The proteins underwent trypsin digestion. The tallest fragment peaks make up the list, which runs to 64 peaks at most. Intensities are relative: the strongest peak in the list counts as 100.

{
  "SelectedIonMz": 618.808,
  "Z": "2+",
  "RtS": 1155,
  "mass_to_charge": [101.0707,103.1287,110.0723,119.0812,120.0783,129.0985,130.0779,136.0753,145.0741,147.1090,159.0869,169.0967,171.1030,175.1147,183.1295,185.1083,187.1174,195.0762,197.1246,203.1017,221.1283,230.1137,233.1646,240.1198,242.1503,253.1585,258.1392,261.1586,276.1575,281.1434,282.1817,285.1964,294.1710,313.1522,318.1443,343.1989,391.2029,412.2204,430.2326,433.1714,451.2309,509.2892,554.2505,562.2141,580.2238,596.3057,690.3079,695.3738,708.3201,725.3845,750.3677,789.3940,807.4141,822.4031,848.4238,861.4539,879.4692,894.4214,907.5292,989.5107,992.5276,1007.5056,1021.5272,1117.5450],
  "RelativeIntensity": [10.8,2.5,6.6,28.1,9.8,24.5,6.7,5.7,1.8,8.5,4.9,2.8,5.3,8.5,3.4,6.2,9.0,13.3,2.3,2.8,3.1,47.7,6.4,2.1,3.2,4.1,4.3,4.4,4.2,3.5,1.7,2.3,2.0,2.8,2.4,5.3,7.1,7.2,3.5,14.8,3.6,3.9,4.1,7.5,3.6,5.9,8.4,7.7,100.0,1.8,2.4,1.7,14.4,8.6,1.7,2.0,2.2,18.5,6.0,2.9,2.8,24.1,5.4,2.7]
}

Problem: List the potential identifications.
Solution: TQLSVPGYDEK (confidence 99%)

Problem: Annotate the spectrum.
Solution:
276.16  y(2)
554.25  y(4)
708.32  y(6)
894.42  y(8)
1007.51  y(9)
230.11  b(2)
343.20  b(3)
430.23  b(4)
690.31  y(6)-H2O
1117.55  y(10)-H2O
412.22  b(4)-H2O
242.15  int QL
318.14  int PGY
433.17  int PGYD
562.21  int PGYDE
101.07  imm. Q
136.08  imm. Y

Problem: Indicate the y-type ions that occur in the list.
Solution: y2, y4, y6, y8 and y9.